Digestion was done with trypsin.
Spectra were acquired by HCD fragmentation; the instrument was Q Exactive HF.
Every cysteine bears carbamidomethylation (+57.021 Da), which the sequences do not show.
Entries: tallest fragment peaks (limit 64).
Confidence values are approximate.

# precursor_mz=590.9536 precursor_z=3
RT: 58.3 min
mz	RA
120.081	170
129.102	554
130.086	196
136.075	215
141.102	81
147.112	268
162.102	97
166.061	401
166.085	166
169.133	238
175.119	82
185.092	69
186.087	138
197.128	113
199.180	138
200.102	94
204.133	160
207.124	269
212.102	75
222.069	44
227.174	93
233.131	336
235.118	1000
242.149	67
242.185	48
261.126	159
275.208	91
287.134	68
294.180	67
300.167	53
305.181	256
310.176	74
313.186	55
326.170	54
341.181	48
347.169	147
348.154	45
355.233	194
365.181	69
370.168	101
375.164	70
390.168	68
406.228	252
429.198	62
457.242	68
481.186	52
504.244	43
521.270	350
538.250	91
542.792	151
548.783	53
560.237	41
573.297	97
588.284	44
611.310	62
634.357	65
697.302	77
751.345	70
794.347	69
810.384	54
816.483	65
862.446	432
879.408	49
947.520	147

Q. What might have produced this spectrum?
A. M(+15.99)LEGLDPHPMLPNYK
Confidence: 99%
Runners-up: none

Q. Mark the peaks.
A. 147.112 (y1), 310.176 (y2), 521.270 (y4), 634.357 (y5), 862.446 (y7), 548.783 (y9++), 261.126 (b2), 390.168 (b3), 129.102 (y1-H2O), 130.086 (y1-NH3), 504.244 (y4-NH3), 197.128 (b2-CH4SO), 326.170 (b3-CH4SO), 233.131 (a2), 375.164 (int PNY), 136.075 (Y immonium)
Likely co-fragmented peptide: GDMQYMYFK/2 at m/z 591.75, with 294.180 (y2), 457.242 (y3), 588.284 (y4), 751.345 (y5), 879.408 (y6)